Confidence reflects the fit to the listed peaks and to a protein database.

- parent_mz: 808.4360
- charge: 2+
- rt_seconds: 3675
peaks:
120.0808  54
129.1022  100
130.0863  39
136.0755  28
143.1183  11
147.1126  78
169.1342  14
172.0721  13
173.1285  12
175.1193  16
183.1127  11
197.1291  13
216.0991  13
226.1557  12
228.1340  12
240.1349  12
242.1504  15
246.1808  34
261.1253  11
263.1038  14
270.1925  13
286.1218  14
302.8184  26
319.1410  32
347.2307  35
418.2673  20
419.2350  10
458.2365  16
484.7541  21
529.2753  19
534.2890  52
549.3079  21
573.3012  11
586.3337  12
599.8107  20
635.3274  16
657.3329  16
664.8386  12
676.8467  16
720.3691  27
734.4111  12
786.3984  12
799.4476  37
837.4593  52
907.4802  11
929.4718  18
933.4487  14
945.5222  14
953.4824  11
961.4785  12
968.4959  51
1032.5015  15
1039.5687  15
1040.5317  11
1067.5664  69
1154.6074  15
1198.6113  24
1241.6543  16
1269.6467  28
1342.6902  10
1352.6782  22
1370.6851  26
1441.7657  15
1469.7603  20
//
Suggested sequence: RLPAAGVGDMVMATVK - 0.99
Modifications: none; Molecular formula: C69H122N20O20S2; Calculated mass: 1614.8586 Da; Intensity explained: 59%; Cleavages seen: 8 of 15; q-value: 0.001; Protein's organism: Mus musculus; Cleavage: one end was not made by the enzyme
What each peak is: 147.1126 [y1], 246.1808 [y2], 347.2307 [y3], 418.2673 [y4], 549.3079 [y5], 270.1925 [b2], 837.4593 [b9], 419.2350 [b9++], 968.4959 [b10], 484.7541 [b10++], 1067.5664 [b11], 534.2890 [b11++], 1198.6113 [b12], 599.8107 [b12++], 1269.6467 [b13], 635.3274 [b13++], 1370.6851 [b14], 1469.7603 [b15], 129.1022 [y1-H2O], 130.0863 [y1-NH3], 933.4487 [y9-H2O], 664.8386 [y14-H2O++], 1441.7657 [y15-H2O], 1352.6782 [b14-H2O], 676.8467 [b14-H2O++], 1039.5687 [a11], 1241.6543 [a13], 228.1340 [internal AGV], 240.1349 [internal PAA]

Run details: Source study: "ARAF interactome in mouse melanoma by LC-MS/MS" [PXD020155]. Sample species: Mus musculus. Sample details: strain: NRAS-mutated mouse melanoma cells; material: cultured melanoma cells; medium: HAM F-12 with 10% fetal bovine serum; extract: anti-ARAF immunoprecipitation, on-bead tryptic digest. The proteins underwent trypsin digestion. Instrument and fragmentation method: Q Exactive HF-X, HCD.